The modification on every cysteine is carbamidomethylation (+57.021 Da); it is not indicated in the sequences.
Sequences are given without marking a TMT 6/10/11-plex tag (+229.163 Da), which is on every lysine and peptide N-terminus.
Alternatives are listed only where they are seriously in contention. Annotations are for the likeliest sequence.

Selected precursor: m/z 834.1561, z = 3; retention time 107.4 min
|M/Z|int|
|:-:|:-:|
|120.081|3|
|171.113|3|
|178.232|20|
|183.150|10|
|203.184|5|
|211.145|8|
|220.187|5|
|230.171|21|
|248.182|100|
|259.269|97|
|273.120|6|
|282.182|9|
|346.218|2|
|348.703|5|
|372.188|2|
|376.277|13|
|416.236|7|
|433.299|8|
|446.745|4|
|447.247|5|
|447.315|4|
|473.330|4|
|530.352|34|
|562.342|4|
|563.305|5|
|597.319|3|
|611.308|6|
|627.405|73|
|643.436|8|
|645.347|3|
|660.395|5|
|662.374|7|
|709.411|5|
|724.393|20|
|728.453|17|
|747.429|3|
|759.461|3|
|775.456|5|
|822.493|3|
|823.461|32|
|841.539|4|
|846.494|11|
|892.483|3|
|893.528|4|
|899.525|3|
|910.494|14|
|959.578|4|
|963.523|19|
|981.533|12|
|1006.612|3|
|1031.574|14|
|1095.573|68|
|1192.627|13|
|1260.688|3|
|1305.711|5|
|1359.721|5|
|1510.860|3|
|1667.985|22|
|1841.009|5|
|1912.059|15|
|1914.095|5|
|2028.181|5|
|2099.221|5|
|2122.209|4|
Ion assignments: imm F 120.08 | internal-LG 171.11 | internal-PL-CO 183.15 | internal-PL 211.15 | tag ion 230.17 | internal-SAN 273.12 | internal-PLA 282.18 | internal-VSAN 372.19 | y1 376.28 | y2 433.30 | y3 530.35 | b3 611.31 | y4 627.41 | b4-CH4SO 660.40 | b4 724.39 | y5 728.45 | b5-CH4SO 759.46 | b5 823.46 | y6 841.54 | b6-CH4SO 846.49 | b6-H2O 892.48 | b6 910.49 | b7-H2O 963.52 | b7 981.53 | b8-CH4SO 1031.57 | b8 1095.57 | b9 1192.63 | b10 1305.71 | b11-NH3 1359.72
Possible identities:
- SM[+15.9949]FIVSANPLALGLLTPPGK [99%]
PTMs: oxidation on M2; Molecular formula: C110[13C]8H196N24[15N]2O30S; Mass error: -3.0 ppm; Matched intensity: 53%; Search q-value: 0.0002; Protein's organism: Bacillus subtilis; Precursor neutral mass: 2499.446 Da; Residues whose order the peaks leave open: S1-F3, A11-L14

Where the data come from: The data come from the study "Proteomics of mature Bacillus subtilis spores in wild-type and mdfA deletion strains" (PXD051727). Sample origin: Bacillus subtilis PY79. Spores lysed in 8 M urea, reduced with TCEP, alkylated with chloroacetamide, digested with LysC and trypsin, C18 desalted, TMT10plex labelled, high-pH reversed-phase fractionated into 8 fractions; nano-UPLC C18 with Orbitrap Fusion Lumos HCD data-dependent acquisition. Experimental condition: strain: PY79; material: mature spores; extract: high pH reversed-phase peptide fraction; fraction: 8. The enzyme used for digestion was trypsin.